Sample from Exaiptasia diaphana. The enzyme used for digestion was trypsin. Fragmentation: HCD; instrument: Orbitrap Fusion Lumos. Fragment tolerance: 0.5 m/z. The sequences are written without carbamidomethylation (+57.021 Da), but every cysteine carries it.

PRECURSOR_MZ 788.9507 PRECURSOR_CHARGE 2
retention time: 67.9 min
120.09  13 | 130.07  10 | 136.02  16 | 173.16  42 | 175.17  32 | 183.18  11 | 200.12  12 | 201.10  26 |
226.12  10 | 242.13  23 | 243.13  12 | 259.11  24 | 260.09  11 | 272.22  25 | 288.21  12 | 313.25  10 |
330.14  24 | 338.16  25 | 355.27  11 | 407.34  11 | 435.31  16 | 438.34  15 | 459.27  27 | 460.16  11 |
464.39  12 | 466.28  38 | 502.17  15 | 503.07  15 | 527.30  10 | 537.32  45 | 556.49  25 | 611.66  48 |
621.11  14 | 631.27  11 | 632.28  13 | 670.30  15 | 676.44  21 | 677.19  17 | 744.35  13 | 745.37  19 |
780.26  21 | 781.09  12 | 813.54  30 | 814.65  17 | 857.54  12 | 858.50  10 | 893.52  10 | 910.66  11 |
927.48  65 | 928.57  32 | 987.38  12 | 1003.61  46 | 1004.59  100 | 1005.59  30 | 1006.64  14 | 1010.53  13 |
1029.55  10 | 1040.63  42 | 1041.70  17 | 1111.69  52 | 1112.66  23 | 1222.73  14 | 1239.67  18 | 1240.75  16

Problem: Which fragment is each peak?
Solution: y1 +R = 175.17, y2 +I = 288.21, y3 +F = 435.31, y5 +QL = 676.44, y6 +H = 813.54, y6++ = 407.34, y7 +N = 927.48, y7++ = 464.39, y8 +L = 1040.63, y9 +A = 1111.69, y9++ = 556.49, y10 +Q = 1239.67, b3 +[-17.0265]-QLI = 338.16, b4 +Q = 466.28, b5 +A = 537.32, b9 = 1029.55, y10-NH3 = 1222.73, a4 = 438.34, precursor-H2O++ = 780.26, imm. F = 120.09, y6 isotope = 814.65, y7 isotope = 928.57, y8 isotope = 1041.70, y9 isotope = 1112.66, y10 isotope = 1240.75

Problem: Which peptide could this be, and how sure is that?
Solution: [-17.0265]-QLIQALNHQLFIR
Match confidence: 0.99

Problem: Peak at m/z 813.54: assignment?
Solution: The identity of the m/z 813.54 peak is y6: the last 6 residues (HQLFIR), charge 1+.

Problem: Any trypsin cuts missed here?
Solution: No, none.

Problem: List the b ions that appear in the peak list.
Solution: b3, b4, b5 and b9.